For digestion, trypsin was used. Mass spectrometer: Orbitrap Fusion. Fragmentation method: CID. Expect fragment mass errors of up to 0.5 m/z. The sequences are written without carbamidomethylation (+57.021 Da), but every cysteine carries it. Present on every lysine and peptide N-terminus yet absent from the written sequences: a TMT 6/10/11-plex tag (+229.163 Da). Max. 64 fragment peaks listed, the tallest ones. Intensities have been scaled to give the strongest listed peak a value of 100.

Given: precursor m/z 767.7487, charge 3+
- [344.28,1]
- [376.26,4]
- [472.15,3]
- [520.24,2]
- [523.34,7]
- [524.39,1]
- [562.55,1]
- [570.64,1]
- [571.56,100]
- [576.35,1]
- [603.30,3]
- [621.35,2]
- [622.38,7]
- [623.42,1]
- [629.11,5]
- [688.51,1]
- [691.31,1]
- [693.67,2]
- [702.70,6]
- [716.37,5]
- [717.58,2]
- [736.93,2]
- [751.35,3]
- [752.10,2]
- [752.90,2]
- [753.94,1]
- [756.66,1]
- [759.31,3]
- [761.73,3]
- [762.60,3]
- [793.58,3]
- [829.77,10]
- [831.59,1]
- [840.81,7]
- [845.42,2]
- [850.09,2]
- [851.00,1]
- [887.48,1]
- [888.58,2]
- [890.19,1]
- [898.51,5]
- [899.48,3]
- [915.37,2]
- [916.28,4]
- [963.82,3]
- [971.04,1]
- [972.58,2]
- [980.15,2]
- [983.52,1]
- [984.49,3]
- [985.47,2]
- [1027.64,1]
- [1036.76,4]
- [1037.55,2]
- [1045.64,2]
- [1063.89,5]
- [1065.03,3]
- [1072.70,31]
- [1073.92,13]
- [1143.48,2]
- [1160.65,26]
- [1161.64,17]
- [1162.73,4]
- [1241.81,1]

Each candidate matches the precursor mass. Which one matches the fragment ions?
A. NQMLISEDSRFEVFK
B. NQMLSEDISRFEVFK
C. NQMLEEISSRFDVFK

A, namely NQMLISEDSRFEVFK. Count the b and y ions that match: 24 for A, 18 for B and 14 for C.

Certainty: 99%
Marked peaks:
376.26  y1
523.34  y2
622.38  y3
751.35  y4
571.56  y7++
629.11  y8++
793.58  y11++
472.15  b2
603.30  b3
716.37  b4
1045.64  b7
1160.65  b8
524.39  y2 M+1
623.42  y3 M+1
1161.64  b8 M+1